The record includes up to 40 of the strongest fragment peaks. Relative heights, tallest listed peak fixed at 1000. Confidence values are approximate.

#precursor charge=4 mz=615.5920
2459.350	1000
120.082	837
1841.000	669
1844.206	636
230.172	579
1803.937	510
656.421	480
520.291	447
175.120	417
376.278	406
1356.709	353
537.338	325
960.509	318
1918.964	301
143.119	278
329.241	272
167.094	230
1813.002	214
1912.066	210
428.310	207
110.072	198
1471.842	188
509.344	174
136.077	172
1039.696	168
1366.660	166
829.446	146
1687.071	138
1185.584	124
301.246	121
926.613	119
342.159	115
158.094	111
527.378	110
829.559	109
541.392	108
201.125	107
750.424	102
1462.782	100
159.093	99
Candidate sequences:
1. [TMT6plex]-VVIDFSGRPGLEFH[Carbamidomethyl]VPFTR - fair, 70%
Observed mass: 2458.339 Da
What each peak is:
2459.350	1000 = precursor
120.082	837 = imm(F)
1841.000	669 = b14
1844.206	636 = unassigned
230.172	579 = cleaved tag
1803.937	510 = y15
656.421	480 = b4
520.291	447 = y4
175.120	417 = y1
376.278	406 = unassigned
1356.709	353 = y11
537.338	325 = unassigned
960.509	318 = y7
1918.964	301 = y16
143.119	278 = unassigned
329.241	272 = b1
167.094	230 = unassigned
1813.002	214 = a14
1912.066	210 = unassigned
428.310	207 = b2
110.072	198 = imm(H)
1471.842	188 = unassigned
509.344	174 = unassigned
136.077	172 = unassigned
1039.696	168 = unassigned
1366.660	166 = unassigned
829.446	146 = unassigned
1687.071	138 = unassigned
1185.584	124 = unassigned
301.246	121 = a1
926.613	119 = unassigned
342.159	115 = internal-FH[Carbamidomethyl]
158.094	111 = y1-NH3
527.378	110 = unassigned
829.559	109 = unassigned
541.392	108 = b3
201.125	107 = unassigned
750.424	102 = b12²⁺
1462.782	100 = unassigned
159.093	99 = unassigned

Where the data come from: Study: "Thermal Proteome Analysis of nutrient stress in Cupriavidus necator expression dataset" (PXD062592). Taxonomy: Cupriavidus necator H16. The sample: strain: H16; material: cells. Proteolytic enzyme: trypsin. Which instrument? Q Exactive. Fragment m/z values are singly charged equivalents where a charge could be assigned, and as recorded otherwise.